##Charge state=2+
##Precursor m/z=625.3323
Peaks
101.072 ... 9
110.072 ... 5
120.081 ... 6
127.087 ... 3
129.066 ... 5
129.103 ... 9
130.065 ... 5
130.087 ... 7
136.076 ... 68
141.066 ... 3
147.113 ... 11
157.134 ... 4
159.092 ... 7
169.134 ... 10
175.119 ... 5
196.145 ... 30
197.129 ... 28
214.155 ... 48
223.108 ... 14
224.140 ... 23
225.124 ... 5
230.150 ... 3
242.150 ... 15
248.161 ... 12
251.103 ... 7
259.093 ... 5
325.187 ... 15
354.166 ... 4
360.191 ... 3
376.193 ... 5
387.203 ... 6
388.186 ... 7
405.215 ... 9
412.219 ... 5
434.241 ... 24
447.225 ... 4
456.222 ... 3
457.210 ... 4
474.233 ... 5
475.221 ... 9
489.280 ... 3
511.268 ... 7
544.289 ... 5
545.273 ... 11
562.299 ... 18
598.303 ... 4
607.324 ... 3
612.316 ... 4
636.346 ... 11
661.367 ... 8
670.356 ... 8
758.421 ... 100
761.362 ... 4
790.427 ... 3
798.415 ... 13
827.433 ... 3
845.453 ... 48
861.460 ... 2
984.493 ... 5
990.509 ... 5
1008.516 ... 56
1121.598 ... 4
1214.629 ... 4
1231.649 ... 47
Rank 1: QLYSPVQWTK
Confidence: confident, 99%
Modified residues: none | Formula: C59H88N14O16 | Monoisotopic mass: 1248.6503 Da | Error: -0.2 ppm | Cleavages seen: 9 of 9 | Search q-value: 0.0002 | Observed mass: 1248.650 Da | Order not shown by the fragments: none
Labelled peaks: y1 (147.113), y2 (248.161), y3 (434.241), y4 (562.299), y5 (661.367), y6 (758.421), y7 (845.453), y8 (1008.516), y9 (1121.598), b2 (242.150), b3 (405.215), y1-H2O (129.103), y1-NH3 (130.087), y2-H2O (230.150), y4-H2O (544.289), y4-NH3 (545.273), y8-H2O (990.509), b2-H2O (224.140), b2-NH3 (225.124), b3-H2O (387.203), b3-NH3 (388.186), b4-H2O (474.233), b4-NH3 (475.221), b6-H2O (670.356), b7-H2O (798.415), b8-H2O (984.493), a1 (101.072), a2 (214.155), internal PV-CO (169.134), internal PV (197.129), internal YS-CO (223.108), internal YS (251.103), internal PVQ (325.187), internal SPVQ (412.219), internal YSPV (447.225), internal PVQW (511.268), internal PVQWT (612.316), immonium Y (136.076), immonium W (159.092)

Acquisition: Biological source: Enterobacter cloacae. Experimental condition: strain: ATCC 23355; material: cell lysate; extract: streptavidin enrichment of click-labelled proteins. Proteolysis was carried out with trypsin. The instrument used was Q Exactive Plus. Multiply charged fragments may be listed at their singly charged m/z, since the data were charge-deconvoluted.